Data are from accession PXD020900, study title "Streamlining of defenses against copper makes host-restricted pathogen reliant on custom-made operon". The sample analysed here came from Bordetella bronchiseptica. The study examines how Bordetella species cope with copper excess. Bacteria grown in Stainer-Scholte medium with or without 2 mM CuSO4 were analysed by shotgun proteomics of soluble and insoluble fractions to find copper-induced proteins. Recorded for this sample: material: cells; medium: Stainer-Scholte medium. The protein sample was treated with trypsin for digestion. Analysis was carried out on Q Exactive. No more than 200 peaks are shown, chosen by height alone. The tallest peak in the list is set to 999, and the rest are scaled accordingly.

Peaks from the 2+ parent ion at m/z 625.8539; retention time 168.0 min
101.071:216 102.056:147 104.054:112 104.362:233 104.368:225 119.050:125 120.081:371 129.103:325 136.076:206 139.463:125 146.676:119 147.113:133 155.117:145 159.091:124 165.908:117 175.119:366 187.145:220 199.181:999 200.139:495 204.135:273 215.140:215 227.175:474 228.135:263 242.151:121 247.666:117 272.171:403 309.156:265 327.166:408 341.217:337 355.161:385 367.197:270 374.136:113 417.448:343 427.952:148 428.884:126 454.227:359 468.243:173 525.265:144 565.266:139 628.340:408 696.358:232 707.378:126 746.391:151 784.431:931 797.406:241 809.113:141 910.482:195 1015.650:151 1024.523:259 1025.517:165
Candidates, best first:
1. LLNLTLESYGK (prob. 99%)
Mods: none; Backbone bonds with an ion: 8 of 10; Protein's organism: Bordetella bronchiseptica; Residues whose order the peaks leave open: L6-E7
Fragment ions: 199.181 is a2; 227.175 is b2; 454.227 is y4; 341.217 is b3; 129.103 is y1-H2O; 204.135 is y2; 367.197 is y3; 1024.523 is y9; 797.406 is y7; 696.358 is y6; 136.076 is immonium Y; 910.482 is y8; 102.056 is immonium E; 565.266 is y5-H2O; 147.113 is y1